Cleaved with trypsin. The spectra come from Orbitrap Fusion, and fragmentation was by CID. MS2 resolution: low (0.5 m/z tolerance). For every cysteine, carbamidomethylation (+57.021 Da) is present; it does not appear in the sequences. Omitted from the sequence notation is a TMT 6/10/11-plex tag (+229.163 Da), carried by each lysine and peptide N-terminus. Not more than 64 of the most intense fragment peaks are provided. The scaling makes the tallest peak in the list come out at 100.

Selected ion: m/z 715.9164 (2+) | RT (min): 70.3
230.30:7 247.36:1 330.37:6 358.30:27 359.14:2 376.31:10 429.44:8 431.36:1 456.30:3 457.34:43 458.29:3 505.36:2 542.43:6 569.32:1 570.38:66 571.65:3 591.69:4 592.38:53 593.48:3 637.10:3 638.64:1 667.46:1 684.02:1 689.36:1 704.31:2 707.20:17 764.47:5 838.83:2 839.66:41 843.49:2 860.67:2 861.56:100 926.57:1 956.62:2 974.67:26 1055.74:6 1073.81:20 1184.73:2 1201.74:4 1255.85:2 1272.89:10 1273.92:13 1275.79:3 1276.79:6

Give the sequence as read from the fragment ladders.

Given a precursor m/z of 715.9164 and a charge of 2+, the neutral mass equals 1429.818 Da.

y series, reading in from the C-terminus, initial value water plus a proton (19.018):
y1 376.31: +357.29 = K(+229.16)
y2 505.36: +129.05 = E
y3 592.38: +87.02 = S
y5 764.47: +172.09 = a gap that could be A + T, or D + G
y6 861.56: +97.09 = P
y7 974.67: +113.11 = L/I
y8 1073.81: +99.14 = V
MH+ minus the last y ion: 357.02 = Q with the terminal +229.16

b-ion series, N-terminus onward, starting at 1.007 (a proton):
b1 358.30: +357.29 = Q with the terminal +229.16
b2 457.34: +99.04 = V
b3 570.38: +113.04 = L/I
b4 667.46: +97.08 = P
b6 839.66: +172.20 = a gap that could be A + T, or D + G
b7 926.57: +86.91 = S
From: last b ion; to: whole peptide (MH+ - H2O); difference: 486.24 = a gap that could be E + K(+229.16)

These singly charged ions give only part of the sequence: QVLP[172.20]SEK. L is written for L/I.

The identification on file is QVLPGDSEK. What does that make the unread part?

GD accounts for the 172.20 gap (calc. 172.048).
The whole peptide comes to 1429.818 Da, against 1429.818 measured.

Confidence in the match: high, 99%
Identified fragments: a1 at 330.37; b1 at 358.30; b1 iso1 at 359.14; y1 at 376.31; a2 at 429.44; b2 at 457.34; b2 iso1 at 458.29; y2 at 505.36; a3 at 542.43; b3 at 570.38; y3 at 592.38; y3 iso1 at 593.48; b4 at 667.46; prec-H2O²⁺ at 707.20; y5 at 764.47; b6 at 839.66; y6-H2O at 843.49; y6 at 861.56; b7 at 926.57; y7-H2O at 956.62; y7 at 974.67; y8 at 1073.81